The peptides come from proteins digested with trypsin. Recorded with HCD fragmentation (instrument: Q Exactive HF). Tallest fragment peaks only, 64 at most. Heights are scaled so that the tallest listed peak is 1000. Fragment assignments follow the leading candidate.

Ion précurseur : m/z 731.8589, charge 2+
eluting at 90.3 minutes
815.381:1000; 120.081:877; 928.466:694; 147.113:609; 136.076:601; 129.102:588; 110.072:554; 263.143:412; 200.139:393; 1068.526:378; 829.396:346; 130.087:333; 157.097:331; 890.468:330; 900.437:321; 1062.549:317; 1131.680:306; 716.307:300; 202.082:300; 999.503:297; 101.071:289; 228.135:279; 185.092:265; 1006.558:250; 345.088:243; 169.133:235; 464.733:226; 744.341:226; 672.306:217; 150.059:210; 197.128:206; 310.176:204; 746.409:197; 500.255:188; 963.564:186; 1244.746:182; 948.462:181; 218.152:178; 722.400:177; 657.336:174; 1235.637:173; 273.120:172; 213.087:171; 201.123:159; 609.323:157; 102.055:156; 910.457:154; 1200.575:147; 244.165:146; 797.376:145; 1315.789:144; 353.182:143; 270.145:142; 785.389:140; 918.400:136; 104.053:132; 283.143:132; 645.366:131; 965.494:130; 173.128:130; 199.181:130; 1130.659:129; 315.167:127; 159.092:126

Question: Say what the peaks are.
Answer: {"y1": 150.059, "y2": 263.143, "b2": 197.128, "b7": 744.341, "b8": 815.381, "b9": 928.466, "b10": 999.503, "b12": 1200.575, "b8-H2O": 797.376, "b9-H2O": 910.457, "b11-H2O": 1068.526, "a2": 169.133, "internal ASN": 273.120, "internal SNL": 315.167, "imm(E)": 102.055, "imm(M)": 104.053}

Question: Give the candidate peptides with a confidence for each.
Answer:
  VPSTETEALASNLM, probability 99%

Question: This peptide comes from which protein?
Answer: Rab GDP dissociation inhibitor alpha (Gdi1, P50396), residues 119 to 132.

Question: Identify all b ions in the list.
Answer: b2, b7, b8, b9, b10 and b12.

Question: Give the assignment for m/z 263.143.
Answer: At m/z 263.143: y2, corresponding to the last 2 residues (LM), charge 1+.

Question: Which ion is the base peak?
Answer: The peak at m/z 815.381 belongs to b8, i.e. the first 8 residues (VPSTETEA), charge 1+.